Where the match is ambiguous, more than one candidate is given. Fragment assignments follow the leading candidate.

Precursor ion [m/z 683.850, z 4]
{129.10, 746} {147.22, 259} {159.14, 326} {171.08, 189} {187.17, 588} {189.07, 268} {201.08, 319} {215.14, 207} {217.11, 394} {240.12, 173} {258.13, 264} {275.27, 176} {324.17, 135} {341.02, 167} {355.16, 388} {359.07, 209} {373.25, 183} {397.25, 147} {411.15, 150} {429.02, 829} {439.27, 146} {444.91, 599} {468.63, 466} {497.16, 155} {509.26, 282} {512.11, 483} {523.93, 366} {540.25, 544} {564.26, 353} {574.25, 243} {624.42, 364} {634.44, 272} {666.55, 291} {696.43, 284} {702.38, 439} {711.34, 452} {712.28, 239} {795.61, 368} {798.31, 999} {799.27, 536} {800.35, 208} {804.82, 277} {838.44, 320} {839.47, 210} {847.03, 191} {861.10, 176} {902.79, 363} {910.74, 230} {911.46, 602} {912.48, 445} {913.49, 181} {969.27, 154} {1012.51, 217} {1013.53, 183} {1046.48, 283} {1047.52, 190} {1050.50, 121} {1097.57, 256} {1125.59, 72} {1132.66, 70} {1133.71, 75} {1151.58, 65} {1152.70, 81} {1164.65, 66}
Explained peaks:
129.10,y1-H2O
147.22,y1
189.07,a2
217.11,b2
258.13,y2-NH3
275.27,y2
509.26,y4
540.25,b5
624.42,y5
711.34,y6
712.28,y6+i
795.61,b14-H2O²⁺
798.31,y7
799.27,y7+i
804.82,b14²⁺
861.10,b15²⁺
911.46,y8
1012.51,y9
1097.57,y19²⁺
1125.59,y10
Suggested sequence: TDEGHPFKPLLEKDITLSSDSFQK
ID confidence: 99%
Explained intensity: 39% | Cleavages seen: 11 of 23 | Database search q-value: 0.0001 | Observed mass: 2731.371 Da

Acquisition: Origin (species): Xenopus laevis. Conditions of this sample: material: egg extract; extract: biotinylated H3.3 N-terminal tail peptide pull-down, streptavidin beads. Digestion enzyme: trypsin. These are HCD spectra acquired on Orbitrap Fusion. Fragment m/z values are accurate only to about 0.5.